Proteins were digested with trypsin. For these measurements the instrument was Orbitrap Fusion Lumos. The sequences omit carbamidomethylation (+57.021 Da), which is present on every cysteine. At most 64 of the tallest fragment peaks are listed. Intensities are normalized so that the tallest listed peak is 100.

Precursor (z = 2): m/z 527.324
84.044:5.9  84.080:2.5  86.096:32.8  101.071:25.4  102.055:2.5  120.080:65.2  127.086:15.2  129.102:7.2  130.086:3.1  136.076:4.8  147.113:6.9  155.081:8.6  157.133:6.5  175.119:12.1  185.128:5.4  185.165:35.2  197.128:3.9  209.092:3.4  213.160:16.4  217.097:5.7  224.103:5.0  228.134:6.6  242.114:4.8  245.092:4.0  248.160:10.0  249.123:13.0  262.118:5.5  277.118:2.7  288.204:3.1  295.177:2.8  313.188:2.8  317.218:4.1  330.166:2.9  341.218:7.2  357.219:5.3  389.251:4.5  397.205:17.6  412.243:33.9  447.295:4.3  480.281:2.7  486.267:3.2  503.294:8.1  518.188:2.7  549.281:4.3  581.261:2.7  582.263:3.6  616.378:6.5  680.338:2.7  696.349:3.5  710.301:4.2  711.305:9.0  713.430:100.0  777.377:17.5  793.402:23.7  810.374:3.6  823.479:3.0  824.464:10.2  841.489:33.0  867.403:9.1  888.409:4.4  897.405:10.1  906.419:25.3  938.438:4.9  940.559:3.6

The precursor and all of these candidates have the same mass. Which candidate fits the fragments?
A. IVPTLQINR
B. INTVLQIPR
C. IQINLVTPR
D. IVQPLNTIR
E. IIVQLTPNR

D
The matched b and y ions number 4 for A, 3 for B, 2 for C, 11 for D and 2 for E.

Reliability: 0.99
Ions assigned: immonium Q-NH3 (84.044), immonium L/I (86.096), immonium Q (101.071), y1 (175.119), a2 (185.165), b2 (213.160), int. VQ (228.134), y2 (288.204), b3 (341.218), y6^2 (357.219), y3 (389.251), y7-H2O^2 (412.243), y4-NH3 (486.267), y4 (503.294), y5 (616.378), y6 (713.430), y7-H2O (823.479), y7-NH3 (824.464), y7 (841.489), y8 (940.559)